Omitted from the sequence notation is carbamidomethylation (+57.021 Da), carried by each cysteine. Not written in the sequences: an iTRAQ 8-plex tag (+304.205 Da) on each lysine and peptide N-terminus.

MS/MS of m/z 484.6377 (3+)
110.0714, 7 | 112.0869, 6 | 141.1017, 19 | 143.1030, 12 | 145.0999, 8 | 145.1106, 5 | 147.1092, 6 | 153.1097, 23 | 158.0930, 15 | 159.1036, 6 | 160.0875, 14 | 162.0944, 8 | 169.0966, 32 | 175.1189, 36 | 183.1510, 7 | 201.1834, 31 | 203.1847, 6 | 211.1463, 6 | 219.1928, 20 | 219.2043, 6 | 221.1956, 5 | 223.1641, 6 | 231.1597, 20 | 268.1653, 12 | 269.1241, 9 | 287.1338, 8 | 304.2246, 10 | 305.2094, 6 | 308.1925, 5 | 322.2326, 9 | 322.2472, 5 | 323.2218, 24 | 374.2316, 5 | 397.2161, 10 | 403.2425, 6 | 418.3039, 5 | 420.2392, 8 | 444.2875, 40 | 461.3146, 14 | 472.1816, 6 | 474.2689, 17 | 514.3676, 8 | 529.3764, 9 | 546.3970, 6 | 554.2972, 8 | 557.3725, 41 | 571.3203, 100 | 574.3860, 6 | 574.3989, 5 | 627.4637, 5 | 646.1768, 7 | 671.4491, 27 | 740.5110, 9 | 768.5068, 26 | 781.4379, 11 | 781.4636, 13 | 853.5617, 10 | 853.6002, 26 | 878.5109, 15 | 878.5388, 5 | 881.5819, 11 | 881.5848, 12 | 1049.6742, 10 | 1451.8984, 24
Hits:
- RLPPLPAVER	99%
Molecular formula: C59[13C]7H114N19[15N]O16
Bonds covered: 8 of 9
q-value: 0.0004
From protein: Double-stranded RNA-binding protein Staufen homolog 1 (Stau1, Q9Z108)
Organism: Mus musculus
Observed mass: 1450.891 Da
Order not fixed by the main ion series: V8-E9
Peak annotations:
112.0869	immonium R-NH3
141.1017	internal PA-CO
158.0930	y1-NH3
169.0966	internal PA
175.1189	y1
183.1510	internal LP-CO
211.1463	internal LP
231.1597	b1^2
268.1653	internal PAV
287.1338	y2-NH3
461.3146	b1
474.2689	y4
546.3970	a2
554.2972	y5-NH3
557.3725	b2-NH3
571.3203	y5
574.3989	b2
671.4491	b3
740.5110	a4
768.5068	b4
781.4636	y7
878.5109	y8
881.5848	b5
1049.6742	b7
1451.8984	precursor

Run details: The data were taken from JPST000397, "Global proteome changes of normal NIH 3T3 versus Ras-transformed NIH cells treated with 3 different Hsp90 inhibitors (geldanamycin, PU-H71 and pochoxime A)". Derived from Mus musculus. Sample conditions: material: cultured fibroblast cells; time: 24 h treatment; medium: DMEM with 10% fetal bovine serum; mixed in run: normal NIH-3T3 and Ras-transformed NIH-3T3 cells treated with vehicle (DMSO), geldanamycin, PU-H71 or pochoxime A. The digest was prepared with trypsin. The measurements were made on TripleTOF 5600.